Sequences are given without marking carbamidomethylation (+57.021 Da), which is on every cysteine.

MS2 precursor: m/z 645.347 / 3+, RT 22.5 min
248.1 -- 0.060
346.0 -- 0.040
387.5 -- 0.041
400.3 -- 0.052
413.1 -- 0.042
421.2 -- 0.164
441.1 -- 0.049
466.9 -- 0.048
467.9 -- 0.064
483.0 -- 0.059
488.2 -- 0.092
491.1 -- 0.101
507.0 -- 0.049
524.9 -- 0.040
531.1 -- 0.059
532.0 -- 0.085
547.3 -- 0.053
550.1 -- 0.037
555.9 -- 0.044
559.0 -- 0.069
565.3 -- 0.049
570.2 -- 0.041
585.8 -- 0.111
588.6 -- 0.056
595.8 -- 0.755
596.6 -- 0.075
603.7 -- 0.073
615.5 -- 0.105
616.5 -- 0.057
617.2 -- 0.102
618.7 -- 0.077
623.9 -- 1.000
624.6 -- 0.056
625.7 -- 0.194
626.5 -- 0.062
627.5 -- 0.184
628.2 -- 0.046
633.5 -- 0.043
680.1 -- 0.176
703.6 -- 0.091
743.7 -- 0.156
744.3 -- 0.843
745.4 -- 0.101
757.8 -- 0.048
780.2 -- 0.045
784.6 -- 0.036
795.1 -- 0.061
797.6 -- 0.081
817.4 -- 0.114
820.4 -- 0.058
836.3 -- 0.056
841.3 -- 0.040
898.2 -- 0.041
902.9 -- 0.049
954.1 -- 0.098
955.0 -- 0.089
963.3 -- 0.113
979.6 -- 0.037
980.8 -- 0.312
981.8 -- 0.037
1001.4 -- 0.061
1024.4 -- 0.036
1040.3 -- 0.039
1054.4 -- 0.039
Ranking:
* REVM[+15.9949]PDPIYNSKLVTR [0.99]
Formula: C84H140N24O26S
Matched intensity: 39%
Cleavages seen: 7 of 15
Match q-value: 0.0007
Protein match: Small ribosomal subunit protein uS7 (rpsG, A0A2T5IPA7)
Stretches of unproven order: R1-M4, P5-D6, S11-K12, L13-R16
Interpreted peaks:
mz,ion
421.2,b7++
488.2,y4
491.1,y8++
532.0,b4
547.3,y9++
595.8,y10++
703.6,y6
744.3,b6
745.4,b6 M+1
817.4,y7
841.3,b7
980.8,y8
981.8,y8 M+1

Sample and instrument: In terms of species, the sample is from Trichococcus patagoniensis. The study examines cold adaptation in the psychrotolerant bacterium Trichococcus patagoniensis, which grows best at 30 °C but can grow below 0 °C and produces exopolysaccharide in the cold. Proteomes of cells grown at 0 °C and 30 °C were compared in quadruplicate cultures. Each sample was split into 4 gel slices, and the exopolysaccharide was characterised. Sample conditions: strain: DSM 18806T; material: cells; treatment: growth at 0 °C; extract: French press lysate, in-gel tryptic digest; fraction: gel slice d. Cleavage enzyme: trypsin. The instrument in this experiment was LTQ Orbitrap; ions were fragmented by CID. Fragment masses are of low resolution, good to about 0.5 m/z.